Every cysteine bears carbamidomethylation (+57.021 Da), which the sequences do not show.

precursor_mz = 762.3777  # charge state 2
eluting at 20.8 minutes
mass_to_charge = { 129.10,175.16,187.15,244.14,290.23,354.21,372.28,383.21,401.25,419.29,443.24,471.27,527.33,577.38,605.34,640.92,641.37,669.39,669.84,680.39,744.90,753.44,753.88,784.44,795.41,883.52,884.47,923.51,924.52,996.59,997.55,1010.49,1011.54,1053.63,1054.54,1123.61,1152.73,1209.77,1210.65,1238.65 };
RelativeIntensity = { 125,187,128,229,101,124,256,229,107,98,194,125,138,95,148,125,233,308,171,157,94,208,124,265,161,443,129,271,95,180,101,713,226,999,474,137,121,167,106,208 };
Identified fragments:
- 175.16: y1
- 290.23: y2
- 419.29: y3
- 669.39: y5
- 784.44: y6
- 883.52: y7
- 996.59: y8
- 1053.63: y9
- 527.33: y9++
- 1152.73: y10
- 1209.77: y11
- 605.34: y11++
- 640.92: y12++
- 129.10: b2
- 244.14: b3
- 372.28: b5
- 471.27: b6
- 641.37: b8
- 401.25: y3-H2O
- 354.21: b5-H2O
- 443.24: a6
- 753.44: precursor-H2O++
- 884.47: y7 iso1
- 997.55: y8 iso1
- 1054.54: y9 iso1
- 1210.65: y11 iso1
Peptide: AGDAGVGIVDHIEDR (confidence 99%)
Molecular formula: C63H102N20O24
Mass error: +2.1 ppm
Explained intensity: 67%
Organism: Nitrosopumilus maritimus
Measured neutral mass: 1522.741 Da

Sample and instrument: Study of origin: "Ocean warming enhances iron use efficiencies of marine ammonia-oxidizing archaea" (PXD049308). Species of origin: Nitrosopumilus maritimus SCM1. Sample conditions: strain: SCM1; material: whole cells; medium: trace metal clean medium with 1 mM ammonia. The sample was digested using trypsin. MS used: Orbitrap Fusion. Fragments were measured at unit resolution, so match them within 0.5 m/z.